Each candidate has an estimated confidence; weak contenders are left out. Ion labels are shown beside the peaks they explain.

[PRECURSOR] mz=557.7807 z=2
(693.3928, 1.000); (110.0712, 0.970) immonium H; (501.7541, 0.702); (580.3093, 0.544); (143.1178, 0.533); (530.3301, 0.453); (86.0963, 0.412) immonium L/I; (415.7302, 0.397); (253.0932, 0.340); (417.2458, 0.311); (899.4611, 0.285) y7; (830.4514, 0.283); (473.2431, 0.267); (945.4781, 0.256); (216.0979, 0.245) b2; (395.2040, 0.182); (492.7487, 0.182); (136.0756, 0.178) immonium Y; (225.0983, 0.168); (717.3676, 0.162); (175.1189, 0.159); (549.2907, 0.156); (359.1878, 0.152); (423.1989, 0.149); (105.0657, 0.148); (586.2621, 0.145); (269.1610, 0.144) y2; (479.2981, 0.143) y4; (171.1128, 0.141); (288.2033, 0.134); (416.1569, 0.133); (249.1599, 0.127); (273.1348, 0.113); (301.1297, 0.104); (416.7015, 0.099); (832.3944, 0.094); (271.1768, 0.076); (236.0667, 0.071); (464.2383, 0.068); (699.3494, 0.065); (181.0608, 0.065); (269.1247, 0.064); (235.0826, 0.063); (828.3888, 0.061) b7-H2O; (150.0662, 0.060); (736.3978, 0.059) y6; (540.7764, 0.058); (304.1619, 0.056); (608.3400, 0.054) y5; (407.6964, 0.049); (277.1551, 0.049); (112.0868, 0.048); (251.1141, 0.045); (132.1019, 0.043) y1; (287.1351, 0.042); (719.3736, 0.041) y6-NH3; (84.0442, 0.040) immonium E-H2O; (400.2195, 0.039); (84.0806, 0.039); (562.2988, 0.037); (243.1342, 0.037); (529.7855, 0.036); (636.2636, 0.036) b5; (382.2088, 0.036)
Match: SQYQEPLHL 0.99
Calculated mass: 1113.5455 Da; Error: +1.2 ppm; Matched intensity: 24%; Observed mass: 1113.547 Da; Residues the ladder does not order: S1-Q2, P6-L7
Another precursor seems to contribute: GLDHYIERI (2+, m/z 558.30): b2 171.1128, y2 288.2033, y3 417.2458, b4 423.1989, y4 530.3301, b5 586.2621, y5 693.3928, b6 699.3494, y6 830.4514, y7 945.4781

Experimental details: The specimen is from Homo sapiens. Experimental condition: run type: fraction series; strain: SK-N-MC expressing HLA-A*02:01; material: cells; health: Ewing sarcoma; treatment: interferon gamma; dose: 100 IU/mL; time: 24 h; extract: HLA class I peptides (bb7.2 immunoprecipitation); fraction: 10. Undigested sample; no protease applied. Acquisition: HCD on Orbitrap Fusion.